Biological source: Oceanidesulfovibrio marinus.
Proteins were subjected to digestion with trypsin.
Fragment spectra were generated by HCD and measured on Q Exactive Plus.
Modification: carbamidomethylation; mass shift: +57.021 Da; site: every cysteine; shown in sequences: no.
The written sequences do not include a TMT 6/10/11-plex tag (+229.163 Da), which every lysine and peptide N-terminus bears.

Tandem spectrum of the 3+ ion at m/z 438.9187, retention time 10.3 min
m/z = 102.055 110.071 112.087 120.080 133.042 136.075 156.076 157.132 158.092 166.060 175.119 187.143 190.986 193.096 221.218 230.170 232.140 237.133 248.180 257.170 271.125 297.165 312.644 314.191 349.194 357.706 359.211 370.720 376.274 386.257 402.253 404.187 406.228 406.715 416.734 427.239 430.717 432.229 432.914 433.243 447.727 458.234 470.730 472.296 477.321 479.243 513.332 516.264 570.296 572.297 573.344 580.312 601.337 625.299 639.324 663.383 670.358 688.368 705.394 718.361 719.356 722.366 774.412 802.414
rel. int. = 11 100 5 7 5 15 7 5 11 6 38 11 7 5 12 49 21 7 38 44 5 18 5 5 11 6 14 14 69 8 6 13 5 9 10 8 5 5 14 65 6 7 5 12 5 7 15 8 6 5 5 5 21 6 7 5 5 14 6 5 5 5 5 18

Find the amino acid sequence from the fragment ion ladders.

The precursor's neutral mass is 1313.734 Da, given m/z 438.9187 and charge 3+.

b series from the N-terminal end, starting value H+ (1.007):
b1 359.211: +358.204 = E with the terminal +229.16
b2 472.296: +113.085 = L/I
b3 601.337: +129.041 = E
b4 688.368: +87.031 = S
b5 802.414: +114.046 = N
Remainder from the last b ion to MH+ minus water: 494.32 = tentatively H + K(+229.16), order unknown

Sequence with mass gaps: ELESN{494.32}. L stands for leucine or isoleucine, which have the same mass.

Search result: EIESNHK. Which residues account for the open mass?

Gap 494.32 -> HK[+229.1629] (494.317)
The peptide's calculated mass is 1313.735 Da.

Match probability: 99%
Ions assigned:
376.274  y1
513.332  y2
257.170  y2++
314.191  y3++
357.706  y4++
359.211  b1
472.296  b2
601.337  b3
688.368  b4
802.414  b5
349.194  y4-NH3++
670.358  b4-H2O
573.344  a3
774.412  a5
432.914  prec-H2O+++
433.243  prec-NH3+++
102.055  E immonium
110.071  H immonium
230.170  whole tag